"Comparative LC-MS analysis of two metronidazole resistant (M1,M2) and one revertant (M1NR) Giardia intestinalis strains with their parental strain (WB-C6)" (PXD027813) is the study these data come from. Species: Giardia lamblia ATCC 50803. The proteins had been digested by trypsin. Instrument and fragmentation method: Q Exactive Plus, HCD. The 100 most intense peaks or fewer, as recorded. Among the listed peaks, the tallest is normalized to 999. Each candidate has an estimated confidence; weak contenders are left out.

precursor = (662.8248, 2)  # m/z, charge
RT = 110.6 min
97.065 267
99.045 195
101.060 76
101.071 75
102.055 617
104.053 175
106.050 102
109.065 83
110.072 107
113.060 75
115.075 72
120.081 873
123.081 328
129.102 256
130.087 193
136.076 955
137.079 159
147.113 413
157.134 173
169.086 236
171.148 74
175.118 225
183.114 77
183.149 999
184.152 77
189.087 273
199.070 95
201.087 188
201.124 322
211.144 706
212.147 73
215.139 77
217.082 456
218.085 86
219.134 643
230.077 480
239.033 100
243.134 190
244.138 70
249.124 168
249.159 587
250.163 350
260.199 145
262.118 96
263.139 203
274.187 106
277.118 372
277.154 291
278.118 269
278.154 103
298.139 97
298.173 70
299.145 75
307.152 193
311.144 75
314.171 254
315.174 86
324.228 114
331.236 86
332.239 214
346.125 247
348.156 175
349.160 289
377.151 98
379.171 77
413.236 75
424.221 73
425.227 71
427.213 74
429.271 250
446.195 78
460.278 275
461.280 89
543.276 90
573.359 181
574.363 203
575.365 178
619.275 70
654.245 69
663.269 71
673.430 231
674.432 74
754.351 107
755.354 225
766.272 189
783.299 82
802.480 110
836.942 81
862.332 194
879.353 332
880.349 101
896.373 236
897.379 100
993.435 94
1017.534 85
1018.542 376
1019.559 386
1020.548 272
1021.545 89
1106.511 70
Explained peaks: y1 +S = 106.050 | y2 +L = 219.134 | y4 +PI = 429.271 | b2 +DN = 230.077 | b3 +F = 377.151 | b5 +NY = 654.245 | b6 +E = 783.299 | b7 +L = 896.373 | b8 +P = 993.435 | b9 +I = 1106.511 | y2-H2O = 201.124 | b6-NH3 = 766.272 | b7-NH3 = 879.353 | internal-LPI = 324.228 | imm. E = 102.055 | imm. F = 120.081 | imm. Y = 136.076 | imm. Y+i = 137.079 | b7-NH3+i = 880.349 | b7+i = 897.379
Rank 1: DNFNYELPILS
Est. probability: 0.99
Close rivals: nothing close
Formula: C61H89N13O20
Explained intensity: 28%
Bonds covered: 8 of 10
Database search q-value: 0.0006
Observed mass: 1323.635 Da
Cleavage: one end was not made by the enzyme
Stretches of unproven order: D1-N2, N4-Y5